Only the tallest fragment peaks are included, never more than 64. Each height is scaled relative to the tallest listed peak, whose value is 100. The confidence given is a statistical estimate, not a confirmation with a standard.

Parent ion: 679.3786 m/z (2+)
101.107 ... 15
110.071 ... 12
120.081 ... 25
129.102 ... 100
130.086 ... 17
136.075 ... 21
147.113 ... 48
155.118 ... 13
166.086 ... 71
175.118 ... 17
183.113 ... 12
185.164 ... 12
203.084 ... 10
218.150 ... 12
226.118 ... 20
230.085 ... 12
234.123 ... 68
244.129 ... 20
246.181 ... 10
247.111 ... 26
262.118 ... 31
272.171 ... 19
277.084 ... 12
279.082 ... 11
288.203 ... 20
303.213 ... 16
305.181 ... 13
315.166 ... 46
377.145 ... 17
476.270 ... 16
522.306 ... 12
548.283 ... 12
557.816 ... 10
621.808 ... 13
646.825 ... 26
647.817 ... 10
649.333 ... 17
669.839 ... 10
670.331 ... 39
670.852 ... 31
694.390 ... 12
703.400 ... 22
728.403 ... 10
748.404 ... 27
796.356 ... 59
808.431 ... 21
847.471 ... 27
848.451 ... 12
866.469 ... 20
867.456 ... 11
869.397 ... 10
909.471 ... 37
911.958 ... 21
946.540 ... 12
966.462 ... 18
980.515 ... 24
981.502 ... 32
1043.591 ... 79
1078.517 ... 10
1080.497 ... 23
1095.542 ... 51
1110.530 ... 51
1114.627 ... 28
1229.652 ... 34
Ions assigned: 147.113 is y1 +K, 218.150 is y2 +A, 305.181 is y3 +S, 649.333 is y6 +NVM, 748.404 is y7 +V, 847.471 is y8 +V, 946.540 is y9 +V, 1043.591 is y10 +P, 1114.627 is y11 +A, 557.816 is y11++, 1229.652 is y12 +D, 244.129 is b2 +KD, 315.166 is b3 +A, 129.102 is y1-H2O, 130.086 is y1-NH3, 226.118 is b2-H2O, 101.107 is a1
Sequence: KDAPVVVNVMSAK
Conf.: 99%
Mods: none | Cleavages seen: 10 of 12 | Precursor neutral mass: 1356.743 Da | Residues whose order the peaks leave open: N8-M10
Probably mixed in: NFDATNYIDRK, 2+, precursor 678.83. Ions: 262.118 is b2, 303.213 is y2, 377.145 is b3, 694.390 is y5, 808.431 is y6, 980.515 is y8, 1095.542 is y9

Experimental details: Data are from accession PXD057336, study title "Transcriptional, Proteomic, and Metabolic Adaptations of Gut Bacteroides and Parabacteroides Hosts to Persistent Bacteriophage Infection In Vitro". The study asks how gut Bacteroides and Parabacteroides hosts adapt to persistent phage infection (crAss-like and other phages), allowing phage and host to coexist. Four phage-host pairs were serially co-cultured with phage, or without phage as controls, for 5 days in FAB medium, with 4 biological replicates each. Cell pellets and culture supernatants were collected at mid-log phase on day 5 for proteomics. Peptides were produced with trypsin as the protease. These are HCD spectra acquired on Orbitrap Exploris 480.